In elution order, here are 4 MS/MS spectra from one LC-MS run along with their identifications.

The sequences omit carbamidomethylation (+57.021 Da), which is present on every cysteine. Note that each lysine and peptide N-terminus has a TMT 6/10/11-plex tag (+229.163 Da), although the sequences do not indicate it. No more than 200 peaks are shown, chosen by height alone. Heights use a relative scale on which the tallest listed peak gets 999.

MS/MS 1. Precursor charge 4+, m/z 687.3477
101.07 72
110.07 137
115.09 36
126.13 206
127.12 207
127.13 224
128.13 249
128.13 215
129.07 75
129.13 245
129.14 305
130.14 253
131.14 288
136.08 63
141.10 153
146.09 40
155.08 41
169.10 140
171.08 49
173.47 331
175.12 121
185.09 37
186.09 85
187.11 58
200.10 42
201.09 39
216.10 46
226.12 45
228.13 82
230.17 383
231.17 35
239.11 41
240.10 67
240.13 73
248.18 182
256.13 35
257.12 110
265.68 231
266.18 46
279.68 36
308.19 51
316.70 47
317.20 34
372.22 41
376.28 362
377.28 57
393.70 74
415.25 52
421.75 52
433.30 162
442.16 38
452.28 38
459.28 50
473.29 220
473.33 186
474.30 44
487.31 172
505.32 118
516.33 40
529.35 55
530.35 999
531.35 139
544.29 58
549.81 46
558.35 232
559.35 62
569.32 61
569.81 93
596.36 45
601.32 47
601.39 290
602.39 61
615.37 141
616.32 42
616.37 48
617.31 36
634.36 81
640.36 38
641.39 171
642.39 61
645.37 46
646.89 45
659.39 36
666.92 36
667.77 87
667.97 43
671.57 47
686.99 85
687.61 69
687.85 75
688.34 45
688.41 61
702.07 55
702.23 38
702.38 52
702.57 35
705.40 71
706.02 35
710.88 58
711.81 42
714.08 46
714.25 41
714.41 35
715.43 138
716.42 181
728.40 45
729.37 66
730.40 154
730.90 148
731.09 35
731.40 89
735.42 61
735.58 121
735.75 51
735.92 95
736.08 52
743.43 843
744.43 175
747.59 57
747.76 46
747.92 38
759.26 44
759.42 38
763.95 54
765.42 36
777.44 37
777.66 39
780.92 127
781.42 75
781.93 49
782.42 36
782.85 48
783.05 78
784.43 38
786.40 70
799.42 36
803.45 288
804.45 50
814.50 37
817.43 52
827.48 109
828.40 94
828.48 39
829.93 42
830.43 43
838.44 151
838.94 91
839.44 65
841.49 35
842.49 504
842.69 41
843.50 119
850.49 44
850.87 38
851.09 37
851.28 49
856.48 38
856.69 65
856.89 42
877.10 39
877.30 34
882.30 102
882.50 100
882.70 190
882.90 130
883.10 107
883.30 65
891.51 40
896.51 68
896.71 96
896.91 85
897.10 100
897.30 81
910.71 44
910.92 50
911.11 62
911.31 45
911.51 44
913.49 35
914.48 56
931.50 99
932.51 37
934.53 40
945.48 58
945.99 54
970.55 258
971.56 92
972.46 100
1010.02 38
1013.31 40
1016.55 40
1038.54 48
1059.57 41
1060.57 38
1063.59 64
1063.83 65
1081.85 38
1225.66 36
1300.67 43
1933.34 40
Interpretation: GQEGQGADVDTPTKEQAMAAQR (prob. 90%)
Fragment annotation: 101.07 = imm(Q), 126.13 = reporter ion, 127.12 = reporter ion, 127.13 = reporter ion, 128.13 = reporter ion, 128.13 = reporter ion, 129.13 = reporter ion, 129.14 = reporter ion, 130.14 = reporter ion, 131.14 = reporter ion, 175.12 = y1, 230.17 = whole tag, 231.17 = whole tag isotope, 415.25 = b2, 544.29 = b3, 601.32 = b4, 729.37 = b5, 730.40 = y11²⁺, 730.90 = y11²⁺ isotope, 731.40 = y11²⁺ 2nd isotope, 780.92 = y12²⁺, 781.42 = y12²⁺ isotope, 781.93 = y12²⁺ 2nd isotope, 786.40 = b6, 829.93 = y13-NH3²⁺, 830.43 = y13-NH3²⁺ isotope, 838.44 = y13²⁺, 838.94 = y13²⁺ isotope, 839.44 = y13²⁺ 2nd isotope, 945.48 = y15²⁺, 945.99 = y15²⁺ isotope, 972.46 = b8

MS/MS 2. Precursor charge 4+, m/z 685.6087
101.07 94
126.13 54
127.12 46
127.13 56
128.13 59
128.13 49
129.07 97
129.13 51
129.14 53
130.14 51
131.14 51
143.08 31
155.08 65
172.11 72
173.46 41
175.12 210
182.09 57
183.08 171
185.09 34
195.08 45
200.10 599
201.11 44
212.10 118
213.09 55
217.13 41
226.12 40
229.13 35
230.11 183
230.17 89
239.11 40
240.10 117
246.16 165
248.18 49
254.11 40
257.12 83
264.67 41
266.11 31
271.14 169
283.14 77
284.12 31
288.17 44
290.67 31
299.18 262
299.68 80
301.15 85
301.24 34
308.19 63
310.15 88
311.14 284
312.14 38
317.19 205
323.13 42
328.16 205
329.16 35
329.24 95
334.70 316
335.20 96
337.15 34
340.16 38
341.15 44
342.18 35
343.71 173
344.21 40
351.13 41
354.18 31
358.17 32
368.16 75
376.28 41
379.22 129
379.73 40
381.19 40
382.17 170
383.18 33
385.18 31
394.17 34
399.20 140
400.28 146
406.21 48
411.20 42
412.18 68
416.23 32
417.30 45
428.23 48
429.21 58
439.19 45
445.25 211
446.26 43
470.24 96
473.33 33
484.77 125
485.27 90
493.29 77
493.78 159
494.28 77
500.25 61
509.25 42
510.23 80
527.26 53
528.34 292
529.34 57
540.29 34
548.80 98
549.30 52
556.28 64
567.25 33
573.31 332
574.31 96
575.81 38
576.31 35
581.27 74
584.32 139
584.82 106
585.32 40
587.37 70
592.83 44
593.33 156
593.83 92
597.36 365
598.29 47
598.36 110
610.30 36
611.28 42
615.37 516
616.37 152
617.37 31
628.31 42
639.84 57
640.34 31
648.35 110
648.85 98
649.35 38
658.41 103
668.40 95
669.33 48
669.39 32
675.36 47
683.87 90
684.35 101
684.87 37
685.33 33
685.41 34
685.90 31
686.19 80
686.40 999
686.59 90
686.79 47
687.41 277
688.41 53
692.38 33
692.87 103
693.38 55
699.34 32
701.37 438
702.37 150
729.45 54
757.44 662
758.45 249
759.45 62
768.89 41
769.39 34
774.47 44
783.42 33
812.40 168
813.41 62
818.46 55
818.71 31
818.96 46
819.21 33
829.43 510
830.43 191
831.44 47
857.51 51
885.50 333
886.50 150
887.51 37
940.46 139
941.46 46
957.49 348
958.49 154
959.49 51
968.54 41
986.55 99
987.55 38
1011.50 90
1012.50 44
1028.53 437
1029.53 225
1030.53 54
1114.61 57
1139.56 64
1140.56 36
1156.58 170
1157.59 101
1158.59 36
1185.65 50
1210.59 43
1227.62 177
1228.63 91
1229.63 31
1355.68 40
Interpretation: VAQSAAQTQAQAQAQAQQQQQAAR (prob. 99%)
Fragment annotation: 101.07 = imm(Q), 126.13 = reporter ion, 127.12 = reporter ion, 127.13 = reporter ion, 128.13 = reporter ion, 128.13 = reporter ion, 129.13 = reporter ion, 129.14 = reporter ion, 130.14 = reporter ion, 131.14 = reporter ion, 143.08 = internal-AA, 172.11 = internal-AQ-CO, 175.12 = y1, 200.10 = internal-AQ, 201.11 = internal-AQ isotope, 212.10 = internal-QT-H2O, 229.13 = y2-NH3, 230.11 = internal-QT, 230.17 = whole tag, 246.16 = y2, 257.12 = internal-QQ, 271.14 = internal-AAQ, 283.14 = internal-AQT-H2O, 299.18 = y3-H2O, 301.15 = internal-AQT, 301.24 = a1, 317.19 = y3, 328.16 = internal-QAQ, 329.16 = internal-QAQ isotope, 329.24 = b1, 340.16 = internal-QTQ-H2O, 358.17 = internal-QTQ, 385.18 = internal-QQQ, 399.20 = internal-QAQA, 400.28 = b2, 428.23 = y4-NH3, 429.21 = internal-AQTQ, 445.25 = y4, 446.26 = y4 isotope, 528.34 = b3, 529.34 = b3 isotope, 556.28 = y5-NH3, 573.31 = y5, 574.31 = y5 isotope, 587.37 = a4, 597.36 = b4-H2O, 598.36 = b4-H2O isotope, 615.37 = b4, 616.37 = b4 isotope, 617.37 = b4 2nd isotope, 668.40 = b5-H2O, 701.37 = y6, 702.37 = y6 isotope, 729.45 = a6, 757.44 = b6, 758.45 = b6 isotope, 759.45 = b6 2nd isotope, 812.40 = y7-NH3, 813.41 = y7-NH3 isotope, 829.43 = y7, 830.43 = y7 isotope, 831.44 = y7 2nd isotope, 857.51 = a7, 885.50 = b7, 886.50 = b7 isotope, 887.51 = b7 2nd isotope, 940.46 = y8-NH3, 941.46 = y8-NH3 isotope, 957.49 = y8, 958.49 = y8 isotope, 959.49 = y8 2nd isotope, 968.54 = b8-H2O, 986.55 = b8, 987.55 = b8 isotope, 1011.50 = y9-NH3, 1012.50 = y9-NH3 isotope, 1028.53 = y9, 1029.53 = y9 isotope, 1030.53 = y9 2nd isotope, 1114.61 = b9, 1139.56 = y10-NH3, 1140.56 = y10-NH3 isotope, 1156.58 = y10, 1157.59 = y10 isotope, 1158.59 = y10 2nd isotope, 1185.65 = b10, 1210.59 = y11-NH3, 1227.62 = y11, 1228.63 = y11 isotope, 1229.63 = y11 2nd isotope, 1355.68 = y12

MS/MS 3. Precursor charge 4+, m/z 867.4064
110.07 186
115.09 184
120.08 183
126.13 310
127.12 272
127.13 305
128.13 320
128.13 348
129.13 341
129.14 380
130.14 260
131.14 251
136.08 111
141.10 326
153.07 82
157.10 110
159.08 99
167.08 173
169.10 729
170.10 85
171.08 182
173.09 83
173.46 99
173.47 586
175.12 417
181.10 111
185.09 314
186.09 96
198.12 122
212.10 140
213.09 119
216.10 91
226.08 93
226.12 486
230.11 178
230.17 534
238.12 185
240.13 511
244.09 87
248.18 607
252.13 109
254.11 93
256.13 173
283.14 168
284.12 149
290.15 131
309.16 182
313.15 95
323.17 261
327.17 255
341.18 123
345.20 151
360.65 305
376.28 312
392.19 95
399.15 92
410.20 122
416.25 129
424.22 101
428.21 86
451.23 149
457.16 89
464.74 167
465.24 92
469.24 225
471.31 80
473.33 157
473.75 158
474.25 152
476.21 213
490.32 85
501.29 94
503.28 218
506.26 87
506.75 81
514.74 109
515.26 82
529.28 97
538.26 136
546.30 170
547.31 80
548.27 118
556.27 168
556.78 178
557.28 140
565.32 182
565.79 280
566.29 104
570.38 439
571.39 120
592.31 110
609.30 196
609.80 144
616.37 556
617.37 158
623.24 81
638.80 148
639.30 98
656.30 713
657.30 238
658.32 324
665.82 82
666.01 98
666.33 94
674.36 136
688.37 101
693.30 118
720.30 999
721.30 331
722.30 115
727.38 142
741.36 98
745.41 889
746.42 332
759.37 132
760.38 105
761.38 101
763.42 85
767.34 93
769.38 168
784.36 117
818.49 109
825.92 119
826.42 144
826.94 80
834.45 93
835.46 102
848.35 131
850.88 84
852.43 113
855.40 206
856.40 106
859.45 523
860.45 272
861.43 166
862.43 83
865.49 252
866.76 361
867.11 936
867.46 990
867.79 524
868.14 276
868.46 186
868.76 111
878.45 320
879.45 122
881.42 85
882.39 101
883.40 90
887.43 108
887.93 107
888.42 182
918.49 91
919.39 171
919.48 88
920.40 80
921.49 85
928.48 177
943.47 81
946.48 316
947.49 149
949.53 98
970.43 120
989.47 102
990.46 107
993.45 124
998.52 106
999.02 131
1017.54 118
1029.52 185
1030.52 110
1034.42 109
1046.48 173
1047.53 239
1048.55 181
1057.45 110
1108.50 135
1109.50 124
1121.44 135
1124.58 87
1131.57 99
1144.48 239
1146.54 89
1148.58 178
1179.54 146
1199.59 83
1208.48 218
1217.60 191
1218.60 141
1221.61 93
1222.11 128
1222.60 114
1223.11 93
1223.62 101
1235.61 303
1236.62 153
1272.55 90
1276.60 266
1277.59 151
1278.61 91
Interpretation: WSIENSTTSPAATQPQTTQSSDAQPM(ox)GEDR (prob. 99%)
Fragment annotation: 126.13 = reporter ion, 127.12 = reporter ion, 127.13 = reporter ion, 128.13 = reporter ion, 128.13 = reporter ion, 129.13 = reporter ion, 129.14 = reporter ion, 130.14 = reporter ion, 131.14 = reporter ion, 175.12 = y1, 230.17 = whole tag, 238.12 = internal-SPA-H2O, 240.13 = internal-PAA, 256.13 = internal-SPA, 290.15 = y2, 309.16 = internal-TQP-H2O, 327.17 = internal-TQP, 341.18 = internal-PAAT, 360.65 = y6²⁺, 416.25 = b1, 428.21 = internal-PQTT, 469.24 = internal-PAATQ, 476.21 = y4, 503.28 = b2, 556.27 = internal-PQTTQ, 616.37 = b3, 617.37 = b3 isotope, 623.24 = y5, 656.30 = y6-CH4SO, 657.30 = y6-CH4SO isotope, 720.30 = y6, 721.30 = y6 isotope, 722.30 = y6 2nd isotope, 745.41 = b4, 746.42 = b4 isotope, 784.36 = y7-CH4SO, 848.35 = y7, 855.40 = y8-CH4SO, 856.40 = y8-CH4SO isotope, 859.45 = b5, 860.45 = b5 isotope, 918.49 = a6, 919.39 = y8, 919.48 = a6 isotope, 920.40 = y8 isotope, 928.48 = b6-H2O, 946.48 = b6, 947.49 = b6 isotope, 970.43 = y9-CH4SO, 1029.52 = b7-H2O, 1030.52 = b7-H2O isotope, 1034.42 = y9, 1047.53 = b7, 1057.45 = y10-CH4SO, 1144.48 = y11-CH4SO, 1148.58 = b8, 1208.48 = y11, 1217.60 = b9-H2O, 1218.60 = b9-H2O isotope, 1235.61 = b9, 1236.62 = b9 isotope, 1272.55 = y12-CH4SO

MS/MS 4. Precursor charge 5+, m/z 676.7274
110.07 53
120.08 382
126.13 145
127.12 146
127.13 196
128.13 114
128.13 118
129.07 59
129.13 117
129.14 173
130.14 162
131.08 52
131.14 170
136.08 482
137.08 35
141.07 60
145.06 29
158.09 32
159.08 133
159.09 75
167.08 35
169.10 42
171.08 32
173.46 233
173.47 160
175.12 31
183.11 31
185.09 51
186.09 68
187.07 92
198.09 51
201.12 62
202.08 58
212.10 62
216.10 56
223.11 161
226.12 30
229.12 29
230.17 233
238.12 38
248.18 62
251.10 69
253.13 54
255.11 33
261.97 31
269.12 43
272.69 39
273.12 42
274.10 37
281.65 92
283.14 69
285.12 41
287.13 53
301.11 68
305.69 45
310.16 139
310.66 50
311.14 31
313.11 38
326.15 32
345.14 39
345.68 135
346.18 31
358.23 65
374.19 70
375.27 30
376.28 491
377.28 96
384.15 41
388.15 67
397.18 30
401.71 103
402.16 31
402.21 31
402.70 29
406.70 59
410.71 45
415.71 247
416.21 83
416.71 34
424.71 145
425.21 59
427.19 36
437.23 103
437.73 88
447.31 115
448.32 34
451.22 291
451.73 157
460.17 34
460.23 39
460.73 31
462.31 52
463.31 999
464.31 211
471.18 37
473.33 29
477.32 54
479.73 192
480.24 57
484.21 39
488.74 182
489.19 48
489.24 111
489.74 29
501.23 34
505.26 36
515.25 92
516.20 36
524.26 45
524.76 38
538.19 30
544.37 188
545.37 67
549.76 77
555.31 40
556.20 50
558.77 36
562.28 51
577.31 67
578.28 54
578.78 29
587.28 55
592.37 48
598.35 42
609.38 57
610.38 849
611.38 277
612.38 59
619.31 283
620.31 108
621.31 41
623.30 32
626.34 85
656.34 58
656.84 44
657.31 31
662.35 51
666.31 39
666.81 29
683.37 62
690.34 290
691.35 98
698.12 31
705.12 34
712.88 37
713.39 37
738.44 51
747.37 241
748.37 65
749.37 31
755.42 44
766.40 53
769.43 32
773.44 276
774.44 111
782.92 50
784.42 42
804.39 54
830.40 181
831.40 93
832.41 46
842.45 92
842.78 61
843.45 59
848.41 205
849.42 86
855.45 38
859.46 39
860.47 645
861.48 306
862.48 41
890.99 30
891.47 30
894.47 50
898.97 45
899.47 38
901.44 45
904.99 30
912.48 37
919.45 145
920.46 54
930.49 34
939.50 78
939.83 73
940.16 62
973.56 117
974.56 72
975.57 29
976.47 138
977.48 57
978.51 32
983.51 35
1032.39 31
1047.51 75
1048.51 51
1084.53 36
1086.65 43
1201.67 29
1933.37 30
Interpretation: QM(ox)GGAGTAGASGASADADGQSNADLISYFSK (prob. 99%)
Fragment annotation: 120.08 = imm(F), 126.13 = reporter ion, 127.12 = reporter ion, 127.13 = reporter ion, 128.13 = reporter ion, 128.13 = reporter ion, 129.07 = internal-GA, 129.13 = reporter ion, 129.14 = reporter ion, 130.14 = reporter ion, 131.08 = internal-GT-CO, 131.14 = reporter ion, 136.08 = imm(Y), 137.08 = imm(Y) isotope, 141.07 = internal-GT-H2O, 145.06 = internal-SG, 158.09 = internal-GQ-CO, 159.08 = internal-GT, 183.11 = internal-IS-H2O, 186.09 = internal-GQ, 187.07 = internal-AD, 198.09 = internal-QS-H2O, 201.12 = internal-IS, 202.08 = internal-SN, 216.10 = internal-QS, 223.11 = internal-SY-CO, 229.12 = internal-DL, 230.17 = whole tag, 251.10 = internal-SY, 255.11 = internal-GQS-H2O, 273.12 = internal-GQS, 274.10 = internal-SAD, 283.14 = internal-YF-CO, 287.13 = internal-GAGT, 301.11 = internal-DGQ, 305.69 = y3²⁺, 311.14 = internal-YF, 345.14 = internal-ASAD, 358.23 = b1, 376.28 = y1, 377.28 = y1 isotope, 388.15 = internal-DGQS, 463.31 = y2, 464.31 = y2 isotope, 505.26 = b2, 555.31 = b4-CH4SO, 562.28 = b3, 592.37 = y3-H2O, 610.38 = y3, 611.38 = y3 isotope, 612.38 = y3 2nd isotope, 619.31 = b4, 620.31 = b4 isotope, 626.34 = b5-CH4SO, 662.35 = a5, 683.37 = b6-CH4SO, 690.34 = b5, 691.35 = b5 isotope, 747.37 = b6, 748.37 = b6 isotope, 749.37 = b6 2nd isotope, 755.42 = y4-H2O, 773.44 = y4, 774.44 = y4 isotope, 784.42 = b7-CH4SO, 830.40 = b7-H2O, 831.40 = b7-H2O isotope, 832.41 = b7-H2O 2nd isotope, 842.45 = y5-H2O, 843.45 = y5-H2O isotope, 848.41 = b7, 849.42 = b7 isotope, 855.45 = b8-CH4SO, 860.47 = y5, 861.48 = y5 isotope, 862.48 = y5 2nd isotope, 901.44 = b8-H2O, 912.48 = b9-CH4SO, 919.45 = b8, 920.46 = b8 isotope, 973.56 = y6, 974.56 = y6 isotope, 975.57 = y6 2nd isotope, 976.47 = b9, 977.48 = b9 isotope, 983.51 = b10-CH4SO, 1047.51 = b10, 1048.51 = b10 isotope, 1086.65 = y7, 1201.67 = y8

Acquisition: The sample was sourced from Thermochaetoides thermophila. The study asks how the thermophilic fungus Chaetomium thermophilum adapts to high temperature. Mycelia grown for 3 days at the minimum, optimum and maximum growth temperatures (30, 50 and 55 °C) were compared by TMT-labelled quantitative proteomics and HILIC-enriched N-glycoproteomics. The sample: strain: CGMCC 3.17990; material: mycelium; medium: CCM medium; time: 3 days growth; temperature: 30, 50 and 55 °C mixed in one TMT set; fraction: 2. Proteolysis: trypsin. Fragmentation was carried out by HCD, with Q Exactive Plus as the instrument.